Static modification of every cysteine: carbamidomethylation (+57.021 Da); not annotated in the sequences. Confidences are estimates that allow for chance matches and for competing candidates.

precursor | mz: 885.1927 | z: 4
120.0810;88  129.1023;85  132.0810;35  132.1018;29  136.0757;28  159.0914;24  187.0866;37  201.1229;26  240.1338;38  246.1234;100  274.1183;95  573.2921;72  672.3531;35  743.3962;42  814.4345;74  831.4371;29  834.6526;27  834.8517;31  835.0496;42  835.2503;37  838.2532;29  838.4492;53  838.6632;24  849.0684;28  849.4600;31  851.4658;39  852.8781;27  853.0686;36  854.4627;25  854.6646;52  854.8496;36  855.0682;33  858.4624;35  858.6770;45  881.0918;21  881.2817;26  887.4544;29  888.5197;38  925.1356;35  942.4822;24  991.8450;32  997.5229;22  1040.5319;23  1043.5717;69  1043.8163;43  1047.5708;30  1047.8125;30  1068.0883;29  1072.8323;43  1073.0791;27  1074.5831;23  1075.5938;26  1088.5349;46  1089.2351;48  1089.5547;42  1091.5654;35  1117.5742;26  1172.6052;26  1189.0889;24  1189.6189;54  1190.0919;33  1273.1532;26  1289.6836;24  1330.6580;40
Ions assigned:
573.29 → y5
672.35 → y6 +V
743.40 → y7 +A
814.43 → y8 +A
1074.58 → y10 +FL
1189.62 → y11 +D
1043.57 → y18(2+)
1040.53 → y27(3+)
1088.53 → y29(3+) +GS
274.12 → b2 +SW
1172.61 → y11-17
246.12 → a2
120.08 → imm. F
136.08 → imm. Y
159.09 → imm. W
1075.59 → y10+i
Candidates, best first:
1. SWGSFTVLDNSAWYQKQHLVDFLAAVGGHFR selected as M+1 45%
2. SWGSFTVLDN(deam)SAWYQKQHLVDFLAAVGGHFR 25%
3. SWGSFTVLDNSAWYQKQ(deam)HLVDFLAAVGGHFR 10%
4. SWGSFTVLDNSAWYQ(deam)KQHLVDFLAAVGGHFR 10%
Source protein: Tyrosine--tRNA ligase, mitochondrial (YARS2, Q9Y2Z4); Location: 164-194; Organism: Homo sapiens

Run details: Species: Homo sapiens. Digested with trypsin. Precursor fragmentation: HCD.